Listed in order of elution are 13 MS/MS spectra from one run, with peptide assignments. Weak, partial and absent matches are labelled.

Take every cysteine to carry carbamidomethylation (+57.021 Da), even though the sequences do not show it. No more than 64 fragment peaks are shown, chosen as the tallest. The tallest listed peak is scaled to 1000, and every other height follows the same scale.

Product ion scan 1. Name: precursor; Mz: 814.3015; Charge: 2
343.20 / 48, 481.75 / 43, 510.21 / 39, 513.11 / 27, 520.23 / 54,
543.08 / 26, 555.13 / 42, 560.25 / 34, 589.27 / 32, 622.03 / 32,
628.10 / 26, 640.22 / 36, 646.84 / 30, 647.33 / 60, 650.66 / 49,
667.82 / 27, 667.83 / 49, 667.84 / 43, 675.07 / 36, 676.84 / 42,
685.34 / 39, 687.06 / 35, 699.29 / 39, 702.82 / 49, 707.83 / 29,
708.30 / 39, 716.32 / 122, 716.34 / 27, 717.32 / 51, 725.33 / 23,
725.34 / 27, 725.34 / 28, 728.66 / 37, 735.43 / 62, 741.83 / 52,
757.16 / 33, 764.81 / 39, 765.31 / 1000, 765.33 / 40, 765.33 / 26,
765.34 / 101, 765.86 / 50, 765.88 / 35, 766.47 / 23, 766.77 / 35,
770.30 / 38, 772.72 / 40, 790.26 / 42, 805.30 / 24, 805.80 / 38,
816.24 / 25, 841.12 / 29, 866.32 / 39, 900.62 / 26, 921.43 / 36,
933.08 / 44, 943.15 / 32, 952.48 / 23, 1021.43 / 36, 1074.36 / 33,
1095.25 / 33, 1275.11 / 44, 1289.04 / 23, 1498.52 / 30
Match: unidentified

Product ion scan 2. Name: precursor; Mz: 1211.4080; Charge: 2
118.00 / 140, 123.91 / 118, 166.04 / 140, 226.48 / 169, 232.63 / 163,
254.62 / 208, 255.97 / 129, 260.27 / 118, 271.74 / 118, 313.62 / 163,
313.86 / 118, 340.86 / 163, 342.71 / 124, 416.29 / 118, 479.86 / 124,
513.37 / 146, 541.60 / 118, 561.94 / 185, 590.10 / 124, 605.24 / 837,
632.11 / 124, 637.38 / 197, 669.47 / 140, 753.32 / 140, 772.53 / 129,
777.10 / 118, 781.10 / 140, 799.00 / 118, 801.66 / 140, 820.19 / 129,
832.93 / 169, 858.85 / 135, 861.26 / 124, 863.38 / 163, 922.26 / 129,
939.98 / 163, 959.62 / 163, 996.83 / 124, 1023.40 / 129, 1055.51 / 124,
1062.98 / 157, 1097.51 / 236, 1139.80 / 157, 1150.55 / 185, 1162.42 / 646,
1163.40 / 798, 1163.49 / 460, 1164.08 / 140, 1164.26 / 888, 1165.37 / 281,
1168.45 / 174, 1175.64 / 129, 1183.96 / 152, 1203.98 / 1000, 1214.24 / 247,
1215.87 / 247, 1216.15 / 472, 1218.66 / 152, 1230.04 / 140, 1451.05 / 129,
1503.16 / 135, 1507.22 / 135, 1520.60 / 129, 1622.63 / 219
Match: unassigned

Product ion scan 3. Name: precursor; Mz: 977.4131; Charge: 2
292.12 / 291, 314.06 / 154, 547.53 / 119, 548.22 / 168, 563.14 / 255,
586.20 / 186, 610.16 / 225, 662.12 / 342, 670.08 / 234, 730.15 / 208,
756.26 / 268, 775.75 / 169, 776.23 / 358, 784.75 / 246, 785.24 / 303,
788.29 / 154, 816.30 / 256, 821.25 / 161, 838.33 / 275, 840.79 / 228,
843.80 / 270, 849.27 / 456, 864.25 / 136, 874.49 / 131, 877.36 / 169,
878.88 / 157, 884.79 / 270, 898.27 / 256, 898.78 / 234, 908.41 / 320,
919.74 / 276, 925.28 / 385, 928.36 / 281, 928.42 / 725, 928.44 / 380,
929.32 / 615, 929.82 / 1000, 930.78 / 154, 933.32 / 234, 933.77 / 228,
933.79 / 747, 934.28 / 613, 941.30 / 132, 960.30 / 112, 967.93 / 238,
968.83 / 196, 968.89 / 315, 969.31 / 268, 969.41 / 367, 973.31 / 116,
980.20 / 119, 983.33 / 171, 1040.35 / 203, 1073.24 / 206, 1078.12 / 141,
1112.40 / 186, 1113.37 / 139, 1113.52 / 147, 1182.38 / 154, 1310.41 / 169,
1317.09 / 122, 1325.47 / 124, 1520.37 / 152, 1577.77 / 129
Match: no confident match

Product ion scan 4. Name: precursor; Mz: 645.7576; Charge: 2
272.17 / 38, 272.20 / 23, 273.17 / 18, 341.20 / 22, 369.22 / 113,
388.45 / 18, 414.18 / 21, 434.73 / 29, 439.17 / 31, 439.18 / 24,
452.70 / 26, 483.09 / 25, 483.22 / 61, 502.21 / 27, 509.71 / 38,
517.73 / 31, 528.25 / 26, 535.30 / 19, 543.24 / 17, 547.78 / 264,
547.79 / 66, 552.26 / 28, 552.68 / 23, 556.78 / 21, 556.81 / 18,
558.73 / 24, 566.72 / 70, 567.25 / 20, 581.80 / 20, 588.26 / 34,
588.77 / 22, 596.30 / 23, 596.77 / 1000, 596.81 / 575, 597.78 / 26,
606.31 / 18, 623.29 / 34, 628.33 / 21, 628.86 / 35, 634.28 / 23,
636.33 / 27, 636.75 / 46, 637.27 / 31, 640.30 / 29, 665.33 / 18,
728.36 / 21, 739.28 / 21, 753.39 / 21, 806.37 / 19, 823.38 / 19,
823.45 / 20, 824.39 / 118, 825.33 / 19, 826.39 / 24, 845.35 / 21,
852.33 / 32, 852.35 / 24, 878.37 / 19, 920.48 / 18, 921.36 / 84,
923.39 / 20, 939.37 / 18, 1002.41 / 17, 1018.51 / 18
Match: no peptide assigned

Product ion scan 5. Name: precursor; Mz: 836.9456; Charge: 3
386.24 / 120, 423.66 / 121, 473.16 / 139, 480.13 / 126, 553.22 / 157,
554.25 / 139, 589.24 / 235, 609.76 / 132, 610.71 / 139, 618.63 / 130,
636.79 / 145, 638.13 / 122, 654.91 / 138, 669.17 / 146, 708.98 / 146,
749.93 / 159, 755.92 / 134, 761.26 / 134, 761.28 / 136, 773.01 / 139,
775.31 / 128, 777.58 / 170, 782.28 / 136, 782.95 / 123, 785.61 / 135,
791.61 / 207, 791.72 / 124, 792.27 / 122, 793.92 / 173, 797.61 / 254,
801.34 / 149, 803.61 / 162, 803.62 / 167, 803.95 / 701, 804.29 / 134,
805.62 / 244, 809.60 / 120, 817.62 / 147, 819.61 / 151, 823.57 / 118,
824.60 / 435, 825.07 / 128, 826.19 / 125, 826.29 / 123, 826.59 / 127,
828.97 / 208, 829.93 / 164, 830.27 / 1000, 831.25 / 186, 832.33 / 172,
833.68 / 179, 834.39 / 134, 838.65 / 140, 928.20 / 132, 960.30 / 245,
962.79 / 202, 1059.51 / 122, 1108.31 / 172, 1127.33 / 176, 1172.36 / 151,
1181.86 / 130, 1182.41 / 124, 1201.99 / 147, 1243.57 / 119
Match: no reliable match

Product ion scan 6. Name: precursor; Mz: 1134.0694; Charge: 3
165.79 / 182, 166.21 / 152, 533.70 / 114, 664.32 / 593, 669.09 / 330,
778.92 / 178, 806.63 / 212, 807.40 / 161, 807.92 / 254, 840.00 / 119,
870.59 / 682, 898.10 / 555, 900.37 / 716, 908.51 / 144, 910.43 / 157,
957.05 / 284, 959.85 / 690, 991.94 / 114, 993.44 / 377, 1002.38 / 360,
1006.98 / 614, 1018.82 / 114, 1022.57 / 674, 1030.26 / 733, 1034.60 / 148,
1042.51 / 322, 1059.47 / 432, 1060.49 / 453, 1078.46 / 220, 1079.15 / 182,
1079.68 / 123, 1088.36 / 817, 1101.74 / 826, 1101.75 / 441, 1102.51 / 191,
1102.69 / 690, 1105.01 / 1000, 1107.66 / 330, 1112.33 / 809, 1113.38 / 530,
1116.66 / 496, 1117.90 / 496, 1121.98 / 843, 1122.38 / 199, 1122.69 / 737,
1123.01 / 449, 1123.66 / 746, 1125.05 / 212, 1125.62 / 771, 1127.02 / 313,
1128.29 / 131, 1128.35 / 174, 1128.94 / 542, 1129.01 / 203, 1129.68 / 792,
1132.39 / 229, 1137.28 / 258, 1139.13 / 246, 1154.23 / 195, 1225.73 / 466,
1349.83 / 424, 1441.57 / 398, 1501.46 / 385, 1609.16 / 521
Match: no confident match

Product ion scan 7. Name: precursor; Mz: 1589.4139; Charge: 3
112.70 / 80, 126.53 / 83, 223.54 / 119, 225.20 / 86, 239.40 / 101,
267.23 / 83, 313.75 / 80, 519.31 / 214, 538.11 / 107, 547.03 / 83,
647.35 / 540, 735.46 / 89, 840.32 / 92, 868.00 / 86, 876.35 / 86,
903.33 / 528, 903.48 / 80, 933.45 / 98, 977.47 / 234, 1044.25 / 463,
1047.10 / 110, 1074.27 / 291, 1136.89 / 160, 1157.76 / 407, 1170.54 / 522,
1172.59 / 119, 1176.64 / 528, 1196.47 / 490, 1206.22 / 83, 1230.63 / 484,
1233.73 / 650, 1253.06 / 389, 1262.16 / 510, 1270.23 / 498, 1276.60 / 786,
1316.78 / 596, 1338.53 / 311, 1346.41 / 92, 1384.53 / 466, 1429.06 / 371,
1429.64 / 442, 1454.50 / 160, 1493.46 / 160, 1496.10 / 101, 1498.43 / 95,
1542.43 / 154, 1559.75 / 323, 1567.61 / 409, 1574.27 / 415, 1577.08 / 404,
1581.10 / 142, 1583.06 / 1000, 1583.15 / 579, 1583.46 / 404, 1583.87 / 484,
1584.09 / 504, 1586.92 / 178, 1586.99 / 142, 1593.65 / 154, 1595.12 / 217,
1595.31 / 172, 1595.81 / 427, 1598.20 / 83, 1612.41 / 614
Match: no peptide assigned

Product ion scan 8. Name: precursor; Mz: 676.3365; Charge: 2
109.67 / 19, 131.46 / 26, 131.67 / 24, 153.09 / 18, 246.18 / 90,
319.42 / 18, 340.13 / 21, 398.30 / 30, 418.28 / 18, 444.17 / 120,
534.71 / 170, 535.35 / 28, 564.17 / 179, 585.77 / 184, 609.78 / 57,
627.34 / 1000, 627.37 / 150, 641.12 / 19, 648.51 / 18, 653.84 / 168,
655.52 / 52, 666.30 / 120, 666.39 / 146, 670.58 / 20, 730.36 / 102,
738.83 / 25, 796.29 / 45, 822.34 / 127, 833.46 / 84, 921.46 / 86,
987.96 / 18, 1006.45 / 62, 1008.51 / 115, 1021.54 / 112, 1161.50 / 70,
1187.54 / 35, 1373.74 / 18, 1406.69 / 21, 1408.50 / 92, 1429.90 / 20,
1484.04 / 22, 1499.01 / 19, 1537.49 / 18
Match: not identified

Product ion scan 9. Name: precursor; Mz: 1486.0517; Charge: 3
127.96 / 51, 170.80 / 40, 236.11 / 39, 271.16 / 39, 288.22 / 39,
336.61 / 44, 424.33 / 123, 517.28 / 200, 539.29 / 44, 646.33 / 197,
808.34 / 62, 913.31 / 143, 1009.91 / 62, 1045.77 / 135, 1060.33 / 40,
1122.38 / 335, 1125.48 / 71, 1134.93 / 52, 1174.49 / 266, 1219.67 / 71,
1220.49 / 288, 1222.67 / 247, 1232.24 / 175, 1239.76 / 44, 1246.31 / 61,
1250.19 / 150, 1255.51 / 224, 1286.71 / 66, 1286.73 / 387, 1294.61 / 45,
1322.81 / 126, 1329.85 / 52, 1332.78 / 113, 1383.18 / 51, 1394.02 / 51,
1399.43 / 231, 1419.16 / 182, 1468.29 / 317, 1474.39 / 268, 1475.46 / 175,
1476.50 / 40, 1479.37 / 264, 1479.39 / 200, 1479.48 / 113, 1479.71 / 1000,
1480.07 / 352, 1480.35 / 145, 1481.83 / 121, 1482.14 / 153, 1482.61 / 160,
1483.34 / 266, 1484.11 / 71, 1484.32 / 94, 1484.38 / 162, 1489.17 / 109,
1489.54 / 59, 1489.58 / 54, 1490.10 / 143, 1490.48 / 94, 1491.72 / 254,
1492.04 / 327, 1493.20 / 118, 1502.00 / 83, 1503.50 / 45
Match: no confident match

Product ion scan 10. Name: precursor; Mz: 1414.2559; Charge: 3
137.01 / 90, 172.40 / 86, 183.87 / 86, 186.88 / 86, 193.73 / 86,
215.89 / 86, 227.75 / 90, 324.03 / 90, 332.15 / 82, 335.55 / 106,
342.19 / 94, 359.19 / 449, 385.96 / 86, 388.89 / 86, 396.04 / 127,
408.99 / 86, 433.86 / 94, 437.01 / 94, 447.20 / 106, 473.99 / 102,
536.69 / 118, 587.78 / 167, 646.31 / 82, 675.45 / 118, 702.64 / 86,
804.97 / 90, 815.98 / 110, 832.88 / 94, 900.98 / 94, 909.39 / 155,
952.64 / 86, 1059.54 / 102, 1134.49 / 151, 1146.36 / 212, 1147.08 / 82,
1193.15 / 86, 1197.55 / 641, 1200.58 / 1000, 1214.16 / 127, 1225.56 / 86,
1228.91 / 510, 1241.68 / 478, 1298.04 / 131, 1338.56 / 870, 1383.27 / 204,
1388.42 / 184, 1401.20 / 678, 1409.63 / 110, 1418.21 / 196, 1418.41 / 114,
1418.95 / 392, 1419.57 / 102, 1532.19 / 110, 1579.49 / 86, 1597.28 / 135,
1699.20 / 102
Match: unidentified

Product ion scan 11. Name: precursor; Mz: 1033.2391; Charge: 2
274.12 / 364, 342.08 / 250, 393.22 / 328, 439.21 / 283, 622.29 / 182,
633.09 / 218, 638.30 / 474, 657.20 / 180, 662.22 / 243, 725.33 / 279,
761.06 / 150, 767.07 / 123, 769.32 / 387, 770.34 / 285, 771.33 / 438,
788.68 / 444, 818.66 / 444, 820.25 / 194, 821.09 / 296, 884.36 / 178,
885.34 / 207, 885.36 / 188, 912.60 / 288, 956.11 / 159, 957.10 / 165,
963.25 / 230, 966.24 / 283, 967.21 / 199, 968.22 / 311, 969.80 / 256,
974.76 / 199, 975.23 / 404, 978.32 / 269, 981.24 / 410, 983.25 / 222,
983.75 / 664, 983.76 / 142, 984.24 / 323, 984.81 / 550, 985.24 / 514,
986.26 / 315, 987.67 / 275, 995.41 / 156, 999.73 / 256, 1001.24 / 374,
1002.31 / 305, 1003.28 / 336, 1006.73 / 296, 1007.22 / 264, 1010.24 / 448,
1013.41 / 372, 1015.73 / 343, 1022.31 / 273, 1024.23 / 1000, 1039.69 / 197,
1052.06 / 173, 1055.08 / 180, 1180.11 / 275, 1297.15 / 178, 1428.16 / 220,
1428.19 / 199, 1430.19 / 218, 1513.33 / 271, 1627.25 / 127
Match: not identified

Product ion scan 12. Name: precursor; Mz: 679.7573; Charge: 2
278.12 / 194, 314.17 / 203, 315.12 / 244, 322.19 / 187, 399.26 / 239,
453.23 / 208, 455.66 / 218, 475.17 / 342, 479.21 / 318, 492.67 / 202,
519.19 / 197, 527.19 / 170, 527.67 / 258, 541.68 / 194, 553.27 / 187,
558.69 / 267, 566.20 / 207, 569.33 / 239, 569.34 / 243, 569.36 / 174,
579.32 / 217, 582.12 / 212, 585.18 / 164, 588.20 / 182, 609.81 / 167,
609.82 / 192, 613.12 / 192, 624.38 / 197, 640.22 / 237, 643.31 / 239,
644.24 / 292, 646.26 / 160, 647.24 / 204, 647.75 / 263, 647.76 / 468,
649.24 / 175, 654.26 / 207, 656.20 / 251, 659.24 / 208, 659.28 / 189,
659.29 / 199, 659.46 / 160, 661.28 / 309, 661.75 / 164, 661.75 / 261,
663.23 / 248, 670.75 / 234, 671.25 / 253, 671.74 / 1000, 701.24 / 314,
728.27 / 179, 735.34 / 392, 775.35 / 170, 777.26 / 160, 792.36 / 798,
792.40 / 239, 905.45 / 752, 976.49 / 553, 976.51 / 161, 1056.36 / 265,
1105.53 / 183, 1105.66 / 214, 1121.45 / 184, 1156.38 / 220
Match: none found

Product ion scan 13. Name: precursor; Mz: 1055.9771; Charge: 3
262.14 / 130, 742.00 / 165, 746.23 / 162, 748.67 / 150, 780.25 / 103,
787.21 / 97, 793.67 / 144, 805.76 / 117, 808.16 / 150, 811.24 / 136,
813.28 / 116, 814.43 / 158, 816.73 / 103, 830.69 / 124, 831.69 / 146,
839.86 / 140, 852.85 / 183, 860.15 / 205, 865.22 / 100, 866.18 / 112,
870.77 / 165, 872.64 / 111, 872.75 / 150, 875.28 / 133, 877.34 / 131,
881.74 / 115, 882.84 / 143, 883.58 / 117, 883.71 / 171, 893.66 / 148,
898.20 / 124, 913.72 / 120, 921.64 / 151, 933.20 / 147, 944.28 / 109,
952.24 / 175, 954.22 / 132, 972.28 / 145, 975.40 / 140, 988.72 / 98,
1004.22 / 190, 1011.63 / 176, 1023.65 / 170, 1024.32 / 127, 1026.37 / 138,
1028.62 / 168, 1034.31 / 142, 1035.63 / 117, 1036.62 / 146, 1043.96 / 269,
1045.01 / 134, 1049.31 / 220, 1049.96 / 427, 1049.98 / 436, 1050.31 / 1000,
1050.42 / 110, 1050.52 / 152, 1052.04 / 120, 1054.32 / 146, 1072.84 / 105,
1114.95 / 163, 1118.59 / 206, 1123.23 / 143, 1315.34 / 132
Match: no peptide assigned

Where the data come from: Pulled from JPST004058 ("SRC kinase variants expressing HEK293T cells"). The sample analysed here came from Homo sapiens. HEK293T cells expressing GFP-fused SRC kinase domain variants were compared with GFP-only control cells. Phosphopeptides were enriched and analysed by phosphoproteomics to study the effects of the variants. The digest was prepared with trypsin.